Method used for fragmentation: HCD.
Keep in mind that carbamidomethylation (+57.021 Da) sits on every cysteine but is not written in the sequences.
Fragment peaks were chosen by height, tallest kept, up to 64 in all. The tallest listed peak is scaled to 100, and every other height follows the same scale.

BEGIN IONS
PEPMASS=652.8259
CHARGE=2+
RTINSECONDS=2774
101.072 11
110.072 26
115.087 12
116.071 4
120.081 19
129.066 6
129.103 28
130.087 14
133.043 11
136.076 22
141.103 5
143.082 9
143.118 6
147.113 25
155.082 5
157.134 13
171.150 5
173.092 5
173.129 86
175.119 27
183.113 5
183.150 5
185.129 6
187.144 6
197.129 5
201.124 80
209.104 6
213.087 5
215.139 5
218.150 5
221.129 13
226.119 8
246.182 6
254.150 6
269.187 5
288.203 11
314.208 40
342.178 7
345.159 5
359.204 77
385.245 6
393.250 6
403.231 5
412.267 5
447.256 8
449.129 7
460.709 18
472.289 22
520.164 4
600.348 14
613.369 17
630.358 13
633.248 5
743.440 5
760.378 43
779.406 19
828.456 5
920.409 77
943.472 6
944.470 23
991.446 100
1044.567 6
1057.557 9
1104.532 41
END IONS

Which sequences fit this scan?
{"SLLACCQLPSR": "99%"}

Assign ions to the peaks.
y1 = 175.119, y3 = 359.204, y4 = 472.289, y5 = 600.348, y6 = 760.378, y7 = 920.409, y7²⁺ = 460.709, y8 = 991.446, y9 = 1104.532, b2 = 201.124, b3 = 314.208, b4 = 385.245, y3-NH3 = 342.178, b2-H2O = 183.113, a2 = 173.129, LA-CO internal = 157.134, LA internal = 185.129, LAC internal = 345.159, CCQ internal = 449.129, ACCQ internal = 520.164, immonium Q = 101.072, immonium C(cam) = 133.043

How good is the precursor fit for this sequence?
By calculation the m/z is 652.8261, which means an error of -0.3 ppm.